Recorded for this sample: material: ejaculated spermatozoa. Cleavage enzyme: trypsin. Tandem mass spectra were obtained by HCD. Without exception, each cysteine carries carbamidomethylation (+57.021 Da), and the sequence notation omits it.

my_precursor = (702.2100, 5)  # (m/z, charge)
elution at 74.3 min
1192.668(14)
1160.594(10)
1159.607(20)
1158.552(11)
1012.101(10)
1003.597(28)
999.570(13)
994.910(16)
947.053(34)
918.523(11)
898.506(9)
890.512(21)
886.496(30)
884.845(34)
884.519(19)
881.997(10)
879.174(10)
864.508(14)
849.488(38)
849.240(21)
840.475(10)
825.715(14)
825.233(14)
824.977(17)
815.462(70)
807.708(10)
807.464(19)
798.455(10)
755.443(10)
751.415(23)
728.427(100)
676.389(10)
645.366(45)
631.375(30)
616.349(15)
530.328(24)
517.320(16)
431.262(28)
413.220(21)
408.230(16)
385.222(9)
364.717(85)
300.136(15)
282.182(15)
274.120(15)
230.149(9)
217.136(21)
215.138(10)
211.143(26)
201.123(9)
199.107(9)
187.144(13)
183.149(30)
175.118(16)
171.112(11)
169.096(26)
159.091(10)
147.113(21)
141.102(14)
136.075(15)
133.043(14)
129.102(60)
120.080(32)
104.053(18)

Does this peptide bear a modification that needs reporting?
No, nothing to report.

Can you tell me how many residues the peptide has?
Residues: 33.

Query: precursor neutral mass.
It comes to 3506.014 Da, via (m/z − 1.00728) × 5.

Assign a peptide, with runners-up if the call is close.
LPAMITKTPAQLRSVATILKTLCLASPTVANVK
Estimated confidence: high, 99%
Competing matches: none close

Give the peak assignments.
104.053 is Imm-M | 129.102 is y1-18 | 133.043 is Imm-C(cam) | 141.102 is internal PA-28 | 147.113 is y1 | 169.096 is internal PA | 171.112 is internal VA | 183.149 is a2 | 187.144 is internal IT-28 | 199.107 is internal TP | 201.123 is internal TV | 211.143 is b2 | 215.138 is internal IT | 230.149 is internal TK | 274.120 is internal LC | 282.182 is b3 | 300.136 is internal PAM | 364.717 is y7^2 | 385.222 is a4 | 408.230 is y8^2 | 413.220 is b4 | 431.262 is y4 | 530.328 is y5 | 631.375 is y6 | 728.427 is y7 | 751.415 is y14^2 | 755.443 is b7 | 815.462 is y8 | 864.508 is y16^2 | 881.997 is b17-17^2 | 884.519 is y25^3 | 886.496 is y9 | 890.512 is b17^2 | 947.053 is b18^2 | 999.570 is y10 | 1003.597 is b19^2 | 1159.607 is y11

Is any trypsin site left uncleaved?
No cut occurred after K7, R13 and K20, so the count is 3.

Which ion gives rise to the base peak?
Identity of m/z 728.427: y7 - the last 7 residues (PTVANVK), charge 1+.